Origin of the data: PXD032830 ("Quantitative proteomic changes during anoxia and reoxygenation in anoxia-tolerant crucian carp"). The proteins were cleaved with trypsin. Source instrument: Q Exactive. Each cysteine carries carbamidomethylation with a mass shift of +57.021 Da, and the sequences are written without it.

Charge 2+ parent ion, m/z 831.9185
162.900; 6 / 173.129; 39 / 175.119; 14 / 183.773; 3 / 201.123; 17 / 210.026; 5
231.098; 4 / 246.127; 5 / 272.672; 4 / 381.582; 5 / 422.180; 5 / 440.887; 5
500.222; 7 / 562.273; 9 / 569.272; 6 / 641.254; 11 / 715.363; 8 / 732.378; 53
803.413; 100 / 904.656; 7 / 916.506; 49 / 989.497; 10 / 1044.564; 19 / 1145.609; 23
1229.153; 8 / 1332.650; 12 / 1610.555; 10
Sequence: SLMDATQIAGLNCLR (0.99)
Mods: only the fixed ones; Chemical formula: C68H119N21O23S2; Calculated monoisotopic mass: 1661.8229 Da; Cleavages seen: 8 of 14; Measured neutral mass: 1661.822 Da; Order taken from the database: S1-L2, M3-A5, G10-L11, N12-L14
Assignments:
- a2, 173.13
- y1, 175.12
- b2, 201.12
- b5-18, 500.22
- y4, 562.27
- y6-17, 715.36
- y6, 732.38
- y7, 803.41
- y8, 916.51
- y9, 1044.56
- y10, 1145.61